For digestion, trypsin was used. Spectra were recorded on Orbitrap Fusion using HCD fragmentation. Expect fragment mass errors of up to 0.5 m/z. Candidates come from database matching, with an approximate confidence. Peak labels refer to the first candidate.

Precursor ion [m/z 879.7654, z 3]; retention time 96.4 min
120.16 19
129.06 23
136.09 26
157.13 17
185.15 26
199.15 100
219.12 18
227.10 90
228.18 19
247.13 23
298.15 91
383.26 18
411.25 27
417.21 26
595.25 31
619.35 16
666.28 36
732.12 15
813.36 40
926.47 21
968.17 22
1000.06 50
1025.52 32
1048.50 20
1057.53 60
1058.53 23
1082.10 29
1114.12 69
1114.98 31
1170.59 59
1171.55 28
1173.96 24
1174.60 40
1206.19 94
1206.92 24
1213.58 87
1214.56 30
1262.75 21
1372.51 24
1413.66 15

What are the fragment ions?
595.25 → y5
666.28 → y6
813.36 → y7
926.47 → y8
1372.51 → y12
1000.06 → y18++
1114.12 → y20++
1206.19 → y22++
1262.75 → y23++
227.10 → b2
298.15 → b3
411.25 → b4
157.13 → y1-H2O
1048.50 → y19-H2O++
199.15 → a2
383.26 → a4
1057.53 → b10 or y19++
1170.59 → y10 or y21++
120.16 → Imm-F
136.09 → Imm-Y

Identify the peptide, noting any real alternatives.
{"ILALIDGM[+15.9949]VDHASDDELFASGYLR": "firm"}